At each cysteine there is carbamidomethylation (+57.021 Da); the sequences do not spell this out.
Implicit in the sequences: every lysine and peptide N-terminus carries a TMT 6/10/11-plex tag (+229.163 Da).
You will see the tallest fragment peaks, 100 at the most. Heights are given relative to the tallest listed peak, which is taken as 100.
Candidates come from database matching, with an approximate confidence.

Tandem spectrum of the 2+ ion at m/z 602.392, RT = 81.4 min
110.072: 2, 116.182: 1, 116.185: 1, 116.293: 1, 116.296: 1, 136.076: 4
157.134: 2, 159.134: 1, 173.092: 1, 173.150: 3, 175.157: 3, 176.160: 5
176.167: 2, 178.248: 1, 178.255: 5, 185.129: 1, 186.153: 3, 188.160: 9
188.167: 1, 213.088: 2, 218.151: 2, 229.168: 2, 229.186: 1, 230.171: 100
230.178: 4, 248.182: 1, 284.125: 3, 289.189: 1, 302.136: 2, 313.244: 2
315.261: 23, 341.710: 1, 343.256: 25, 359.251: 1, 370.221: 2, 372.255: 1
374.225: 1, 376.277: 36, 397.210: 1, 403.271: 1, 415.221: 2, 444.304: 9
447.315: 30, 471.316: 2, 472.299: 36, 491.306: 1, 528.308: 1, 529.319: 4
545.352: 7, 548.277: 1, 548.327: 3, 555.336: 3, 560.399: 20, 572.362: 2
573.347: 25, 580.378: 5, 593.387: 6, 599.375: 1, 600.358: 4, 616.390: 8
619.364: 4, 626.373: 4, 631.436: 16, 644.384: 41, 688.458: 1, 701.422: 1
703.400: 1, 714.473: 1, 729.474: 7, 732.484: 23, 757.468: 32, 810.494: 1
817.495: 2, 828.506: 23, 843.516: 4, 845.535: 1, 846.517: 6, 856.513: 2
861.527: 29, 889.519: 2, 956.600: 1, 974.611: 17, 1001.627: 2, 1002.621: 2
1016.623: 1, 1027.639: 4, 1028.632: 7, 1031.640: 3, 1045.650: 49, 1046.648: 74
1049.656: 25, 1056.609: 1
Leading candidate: LETALAK
How sure: confident
Modifications: only the fixed ones
Chemical formula: C49[13C]8H100N10[15N]2O15
Calculated mass: 1202.7640 Da
Explained intensity: 64%
Cleavages seen: 6 of 6
Source protein: Tryptophan synthase alpha chain (trpA, B8FVH7)
Residues: 5-11
Measured neutral mass: 1202.769 Da
Stretches of unproven order: none
Peak annotations:
ion	m/z
y1	376.277
y2	447.315
y3	560.399
y4	631.436
y5	732.484
y6	861.527
b1	343.256
b2	472.299
b3	573.347
b4	644.384
b5	757.468
b6	828.506
y1-17	359.251
y5-18	714.473
y6-18	843.516
b3-18	555.336
b4-18	626.373
b6-18	810.494
a1	315.261
a2	444.304
a3	545.352
a4	616.390
a5	729.474
parent-18^2	593.387
internal AL-28	157.134
internal TA	173.092
internal AL	185.129
internal ETA-18	284.125
internal ETA	302.136
internal ETAL	415.221
tag ion	230.171

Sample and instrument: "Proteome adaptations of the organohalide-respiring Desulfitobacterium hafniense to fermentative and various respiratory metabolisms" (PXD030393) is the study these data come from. Biological source: Desulfitobacterium hafniense DCB-2. Proteins were subjected to digestion with trypsin. These are HCD spectra acquired on Orbitrap Fusion Lumos.